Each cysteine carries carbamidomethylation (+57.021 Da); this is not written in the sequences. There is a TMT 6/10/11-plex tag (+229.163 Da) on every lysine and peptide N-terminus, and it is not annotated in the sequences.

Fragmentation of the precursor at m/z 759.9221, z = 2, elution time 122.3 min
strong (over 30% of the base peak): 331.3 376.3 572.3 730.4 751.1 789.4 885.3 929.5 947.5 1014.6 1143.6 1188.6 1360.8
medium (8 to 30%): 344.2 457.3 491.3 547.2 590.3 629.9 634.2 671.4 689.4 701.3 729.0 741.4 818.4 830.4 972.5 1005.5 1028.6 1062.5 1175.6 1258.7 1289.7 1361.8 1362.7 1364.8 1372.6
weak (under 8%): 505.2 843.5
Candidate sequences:
1. NLDEEVVDK (confident)
Elemental formula: C60[13C]8H113N13[15N]2O23; Calculated monoisotopic mass: 1517.8343 Da; Precursor mass error: -3.1 ppm; Bond coverage: 8 of 8; Observed mass: 1517.830 Da; Residues whose order the peaks leave open: none
Fragment assignments:
344.2 b1
376.3 y1
457.3 b2
491.3 y2
572.3 b3
590.3 y3
671.4 y4-H2O
689.4 y4
701.3 b4
751.1 precursor-H2O^2
818.4 y5
830.4 b5
929.5 b6
947.5 y6
1028.6 b7
1062.5 y7
1143.6 b8
1175.6 y8

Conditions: The sample derives from Rattus norvegicus. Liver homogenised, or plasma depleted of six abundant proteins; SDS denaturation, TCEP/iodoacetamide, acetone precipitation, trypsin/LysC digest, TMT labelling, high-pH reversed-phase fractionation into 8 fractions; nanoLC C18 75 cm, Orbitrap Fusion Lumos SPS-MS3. Sample details: strain: Han Wistar (RjHan:WI); time: 12 weeks on diet; diet: CDAA and CSAA animals mixed in one TMT plex. enzyme=trypsin. Acquired on Orbitrap Fusion Lumos with CID. Fragment tolerance: 0.5 m/z.